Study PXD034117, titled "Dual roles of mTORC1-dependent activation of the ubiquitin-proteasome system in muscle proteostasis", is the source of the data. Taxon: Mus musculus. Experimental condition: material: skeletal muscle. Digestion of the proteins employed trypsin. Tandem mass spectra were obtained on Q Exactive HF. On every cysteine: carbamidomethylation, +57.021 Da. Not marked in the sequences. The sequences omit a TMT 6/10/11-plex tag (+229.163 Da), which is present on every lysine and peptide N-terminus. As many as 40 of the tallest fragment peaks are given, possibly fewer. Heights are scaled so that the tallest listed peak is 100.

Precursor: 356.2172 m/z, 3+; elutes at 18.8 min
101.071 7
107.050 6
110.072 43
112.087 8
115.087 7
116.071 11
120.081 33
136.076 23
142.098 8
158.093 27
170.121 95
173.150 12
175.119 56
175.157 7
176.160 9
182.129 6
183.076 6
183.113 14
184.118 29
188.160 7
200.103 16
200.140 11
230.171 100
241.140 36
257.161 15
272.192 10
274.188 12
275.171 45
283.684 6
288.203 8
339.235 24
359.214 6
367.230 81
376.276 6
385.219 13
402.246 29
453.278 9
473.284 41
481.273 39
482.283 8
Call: HNLAQVR 0.99
Mods: only the fixed ones
Formula: C43[13C]4H80N15[15N]O12
Intensity explained: 63%
Cleavages seen: 6 of 6
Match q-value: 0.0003
From protein: Obscurin (Obscn, A2AAJ9)
Position in protein: 8880-8886
Protein's organism: Mus musculus
Precursor neutral mass: 1065.630 Da
Fragment assignments:
- tag ion, 230.171
- b1, 367.230
- y1, 175.119
- immonium H, 110.072
- y4, 473.284
- b2, 481.273
- b2++, 241.140
- y3, 402.246
- b1++, 184.118
- y1-NH3, 158.093
- a1, 339.235
- AQ internal, 200.103
- y2-NH3, 257.161
- y3-NH3, 385.219
- y2, 274.188
- a2, 453.278
- immonium R-NH3, 112.087
- immonium Q, 101.071